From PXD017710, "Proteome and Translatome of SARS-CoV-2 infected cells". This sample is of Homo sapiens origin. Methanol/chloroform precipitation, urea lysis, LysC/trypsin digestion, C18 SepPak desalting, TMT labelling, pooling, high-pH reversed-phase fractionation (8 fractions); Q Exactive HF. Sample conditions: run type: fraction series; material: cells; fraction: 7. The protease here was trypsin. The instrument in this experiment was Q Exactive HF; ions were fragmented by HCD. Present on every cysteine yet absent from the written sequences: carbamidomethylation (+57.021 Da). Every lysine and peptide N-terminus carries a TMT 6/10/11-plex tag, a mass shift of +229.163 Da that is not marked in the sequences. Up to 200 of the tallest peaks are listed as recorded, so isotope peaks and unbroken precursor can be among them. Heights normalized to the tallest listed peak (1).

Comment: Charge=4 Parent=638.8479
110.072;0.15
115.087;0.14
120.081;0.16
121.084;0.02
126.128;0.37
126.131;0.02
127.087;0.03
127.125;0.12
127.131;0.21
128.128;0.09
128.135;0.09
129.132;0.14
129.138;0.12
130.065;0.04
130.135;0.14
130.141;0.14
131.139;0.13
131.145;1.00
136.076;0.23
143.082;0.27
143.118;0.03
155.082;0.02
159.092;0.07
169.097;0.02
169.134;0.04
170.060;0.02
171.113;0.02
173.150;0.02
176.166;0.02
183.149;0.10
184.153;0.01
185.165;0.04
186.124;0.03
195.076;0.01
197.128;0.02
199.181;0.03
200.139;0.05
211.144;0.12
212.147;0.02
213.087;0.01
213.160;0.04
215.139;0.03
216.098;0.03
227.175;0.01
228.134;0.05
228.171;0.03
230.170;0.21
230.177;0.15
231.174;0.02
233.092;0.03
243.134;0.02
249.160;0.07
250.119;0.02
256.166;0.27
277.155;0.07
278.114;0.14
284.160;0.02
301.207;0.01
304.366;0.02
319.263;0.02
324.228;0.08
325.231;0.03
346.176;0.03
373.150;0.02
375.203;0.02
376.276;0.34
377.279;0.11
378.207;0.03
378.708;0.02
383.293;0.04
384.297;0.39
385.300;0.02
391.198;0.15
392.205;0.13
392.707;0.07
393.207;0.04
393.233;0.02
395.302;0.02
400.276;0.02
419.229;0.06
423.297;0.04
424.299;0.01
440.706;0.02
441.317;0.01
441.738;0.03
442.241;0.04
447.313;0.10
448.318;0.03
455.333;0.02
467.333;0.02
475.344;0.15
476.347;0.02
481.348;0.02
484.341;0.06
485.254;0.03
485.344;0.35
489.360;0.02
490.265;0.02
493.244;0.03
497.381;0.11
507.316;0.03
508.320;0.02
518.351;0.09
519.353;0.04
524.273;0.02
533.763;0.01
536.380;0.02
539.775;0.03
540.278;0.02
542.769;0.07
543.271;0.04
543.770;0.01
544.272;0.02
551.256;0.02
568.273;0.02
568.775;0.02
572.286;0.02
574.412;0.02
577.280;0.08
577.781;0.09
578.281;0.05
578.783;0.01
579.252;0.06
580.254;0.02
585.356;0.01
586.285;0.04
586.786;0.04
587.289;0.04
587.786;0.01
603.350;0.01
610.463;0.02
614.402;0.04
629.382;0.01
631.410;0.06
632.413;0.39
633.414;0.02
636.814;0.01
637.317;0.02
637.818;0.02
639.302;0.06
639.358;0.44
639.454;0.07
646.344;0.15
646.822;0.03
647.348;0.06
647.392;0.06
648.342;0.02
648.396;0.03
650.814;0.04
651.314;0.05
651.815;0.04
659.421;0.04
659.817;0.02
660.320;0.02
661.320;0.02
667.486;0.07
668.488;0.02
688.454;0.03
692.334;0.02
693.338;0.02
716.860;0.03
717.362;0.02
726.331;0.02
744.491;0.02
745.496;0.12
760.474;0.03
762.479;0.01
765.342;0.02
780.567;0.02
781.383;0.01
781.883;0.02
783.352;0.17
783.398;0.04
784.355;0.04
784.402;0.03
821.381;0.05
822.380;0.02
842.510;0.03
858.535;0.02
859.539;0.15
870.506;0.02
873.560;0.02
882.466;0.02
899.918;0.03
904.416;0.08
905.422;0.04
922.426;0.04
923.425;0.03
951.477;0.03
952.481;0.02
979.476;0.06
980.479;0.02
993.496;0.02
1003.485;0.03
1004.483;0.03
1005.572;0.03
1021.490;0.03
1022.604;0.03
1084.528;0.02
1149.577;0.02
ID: YMN(deam)SGPVVAMVWEGLNVVK
Conf.: 95%
Molecular formula: C111[13C]8H188N24[15N]2O31S2 | Calculated mass: 2551.3584 Da | Error: +1.6 ppm | Intensity explained: 33% | Bond coverage: 10 of 18 | Measured neutral mass: 2551.362 Da
Identified fragments: {"131.15": "reporter ion", "126.13": "reporter ion", "376.28": "y1", "136.08": "imm. Y", "230.17": "whole tag", "127.13": "reporter ion", "783.35": "b5", "475.34": "y2", "130.14": "reporter ion", "130.14": "reporter ion", "129.13": "reporter ion", "131.14": "reporter ion", "127.13": "reporter ion", "129.14": "reporter ion", "377.28": "y1 isotope", "128.14": "reporter ion", "128.13": "reporter ion", "159.09": "imm. W", "979.48": "b7", "784.36": "b5 isotope", "688.45": "y4", "951.48": "a7", "476.35": "y2 isotope", "1149.58": "b9", "574.41": "y3", "524.27": "b2", "765.34": "b5-H2O", "726.33": "b4", "231.17": "whole tag isotope", "980.48": "b7 isotope", "126.13": "reporter ion", "393.23": "b1", "952.48": "a7 isotope"}